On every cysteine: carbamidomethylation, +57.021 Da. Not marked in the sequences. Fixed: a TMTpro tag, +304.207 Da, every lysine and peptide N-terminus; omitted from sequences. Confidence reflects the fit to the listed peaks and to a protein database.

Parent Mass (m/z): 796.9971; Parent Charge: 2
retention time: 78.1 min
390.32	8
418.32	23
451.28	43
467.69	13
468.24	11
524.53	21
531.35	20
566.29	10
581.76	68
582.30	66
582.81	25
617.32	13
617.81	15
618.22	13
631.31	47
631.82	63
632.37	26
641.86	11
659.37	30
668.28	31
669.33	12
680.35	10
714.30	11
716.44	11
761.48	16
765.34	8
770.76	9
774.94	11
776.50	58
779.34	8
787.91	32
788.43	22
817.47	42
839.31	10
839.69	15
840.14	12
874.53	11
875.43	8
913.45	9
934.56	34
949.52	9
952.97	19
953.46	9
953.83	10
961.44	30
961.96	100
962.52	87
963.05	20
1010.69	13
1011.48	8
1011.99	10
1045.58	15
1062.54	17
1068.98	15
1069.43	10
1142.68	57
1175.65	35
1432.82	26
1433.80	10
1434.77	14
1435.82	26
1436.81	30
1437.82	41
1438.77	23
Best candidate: LLQGTPLDK [99%]
PTMs: only the fixed ones; Formula: C60[13C]14H127N13[15N]4O20; Monoisotopic mass: 1591.9794 Da; Intensity explained: 33%; Bonds covered: 7 of 8; From protein: Acetoacetyl-CoA synthetase (KY5_1122c, A0A291Q302); Residues: 629-637; Taxon: Streptomyces formicae; Measured neutral mass: 1591.980 Da; Order not fixed by the main ion series: P6-L7
Peak annotations: a1 390.32; b1 418.32; y1 451.28; y6++ 467.69; b2 531.35; y2 566.29; a3 631.31; b3 659.37; b4 716.44; y4 776.50; p-H2O++ 787.91; b5 817.47; y6 934.56; b7-NH3 1010.69; y7-NH3 1045.58; y7 1062.54; b8 1142.68; y8 1175.65

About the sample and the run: Source organism: Streptomyces formicae. The peptides result from digestion with trypsin. Fragment spectra were generated by CID and measured on Orbitrap Eclipse. The fragment scans are low resolution (about ±0.5 m/z).